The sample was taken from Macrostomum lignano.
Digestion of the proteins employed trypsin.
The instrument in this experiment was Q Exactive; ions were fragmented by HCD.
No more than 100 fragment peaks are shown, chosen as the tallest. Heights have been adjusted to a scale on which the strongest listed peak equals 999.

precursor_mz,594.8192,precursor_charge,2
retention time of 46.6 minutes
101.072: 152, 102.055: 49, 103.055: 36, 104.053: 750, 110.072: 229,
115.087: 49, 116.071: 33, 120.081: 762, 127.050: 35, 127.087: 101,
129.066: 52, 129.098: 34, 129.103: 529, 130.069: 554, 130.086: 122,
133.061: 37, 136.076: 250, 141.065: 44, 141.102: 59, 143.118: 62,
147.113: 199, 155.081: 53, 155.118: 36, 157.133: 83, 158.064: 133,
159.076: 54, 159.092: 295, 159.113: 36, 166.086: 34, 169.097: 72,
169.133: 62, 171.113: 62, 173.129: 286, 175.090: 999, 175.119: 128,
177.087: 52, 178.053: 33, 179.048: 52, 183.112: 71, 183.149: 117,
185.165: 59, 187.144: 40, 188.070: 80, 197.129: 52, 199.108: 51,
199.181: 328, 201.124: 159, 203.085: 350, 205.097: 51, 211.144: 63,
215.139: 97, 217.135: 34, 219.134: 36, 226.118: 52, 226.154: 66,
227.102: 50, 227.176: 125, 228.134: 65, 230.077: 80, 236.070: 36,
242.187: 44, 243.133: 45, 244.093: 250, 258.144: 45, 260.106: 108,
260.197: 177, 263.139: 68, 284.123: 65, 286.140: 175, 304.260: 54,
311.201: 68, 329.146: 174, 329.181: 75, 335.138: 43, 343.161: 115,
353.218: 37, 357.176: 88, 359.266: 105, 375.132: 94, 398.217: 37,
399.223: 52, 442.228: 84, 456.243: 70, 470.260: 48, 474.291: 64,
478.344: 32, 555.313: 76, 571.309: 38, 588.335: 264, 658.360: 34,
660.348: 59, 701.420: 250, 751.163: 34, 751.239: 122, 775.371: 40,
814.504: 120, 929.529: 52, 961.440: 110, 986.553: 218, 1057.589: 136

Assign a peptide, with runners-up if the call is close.
MAGDLINDVLK, probability 0.99

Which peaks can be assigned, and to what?
104.05: Imm-M
129.10: y1-H2O+
130.09: y1-NH3+
147.11: y1+
175.09: a2+
203.09: b2+
242.19: y2-H2O+
244.09: int. AGD
260.11: b3+
260.20: y2+
286.14: int. GDL
329.15: int. NDV
343.16: int. IND
357.18: int. AGDL
359.27: y3+
375.13: b4+
399.22: int. GDLI
442.23: int. INDV
456.24: int. DLIN
474.29: y4+
571.31: y5-NH3+
588.34: y5+
701.42: y6+
814.50: y7+
929.53: y8+
986.55: y9+
1057.59: y10+